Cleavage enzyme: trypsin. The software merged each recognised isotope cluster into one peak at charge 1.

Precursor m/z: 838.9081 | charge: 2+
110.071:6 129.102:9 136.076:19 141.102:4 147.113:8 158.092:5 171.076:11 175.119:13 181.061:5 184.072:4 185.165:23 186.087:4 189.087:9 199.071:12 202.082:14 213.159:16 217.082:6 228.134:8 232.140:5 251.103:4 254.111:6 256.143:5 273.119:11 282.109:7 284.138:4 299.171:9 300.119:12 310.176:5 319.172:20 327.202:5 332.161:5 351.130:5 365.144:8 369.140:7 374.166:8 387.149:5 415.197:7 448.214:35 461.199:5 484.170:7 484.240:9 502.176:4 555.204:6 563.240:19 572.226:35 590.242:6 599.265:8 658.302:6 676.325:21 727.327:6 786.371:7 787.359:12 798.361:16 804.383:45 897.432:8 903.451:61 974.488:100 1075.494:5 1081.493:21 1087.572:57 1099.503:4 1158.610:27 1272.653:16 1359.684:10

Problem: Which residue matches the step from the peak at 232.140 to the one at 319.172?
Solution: The two peaks differ by 87.032; this matches serine (S), residue mass 87.032.

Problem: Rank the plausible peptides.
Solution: ESTSNALAVQLDESGR 0.99

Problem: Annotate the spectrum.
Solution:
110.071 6 none
129.102 9 none
136.076 19 none
141.102 4 none
147.113 8 none
158.092 5 y1-NH3
171.076 11 none
175.119 13 y1
181.061 5 none
184.072 4 internal-SN-H2O
185.165 23 none
186.087 4 internal-NA
189.087 9 a2
199.071 12 b2-H2O
202.082 14 internal-SN
213.159 16 none
217.082 6 b2
228.134 8 internal-VQ
232.140 5 y2
251.103 4 none
254.111 6 none
256.143 5 none
273.119 11 internal-SNA
282.109 7 none
284.138 4 none
299.171 9 internal-NAL
300.119 12 b3-H2O
310.176 5 none
319.172 20 y3
327.202 5 none
332.161 5 none
351.130 5 none
365.144 8 none
369.140 7 none
374.166 8 internal-TSNA
387.149 5 b4-H2O
415.197 7 none
448.214 35 y4
461.199 5 none
484.170 7 none
484.240 9 none
502.176 4 b5-NH3
555.204 6 none
563.240 19 y5
572.226 35 b6-H2O
590.242 6 b6
599.265 8 none
658.302 6 none
676.325 21 y6
727.327 6 none
786.371 7 y7-H2O
787.359 12 y7-NH3
798.361 16 none
804.383 45 y7
897.432 8 none
903.451 61 y8
974.488 100 y9
1075.494 5 none
1081.493 21 none
1087.572 57 y10
1099.503 4 none
1158.610 27 y11
1272.653 16 y12
1359.684 10 y13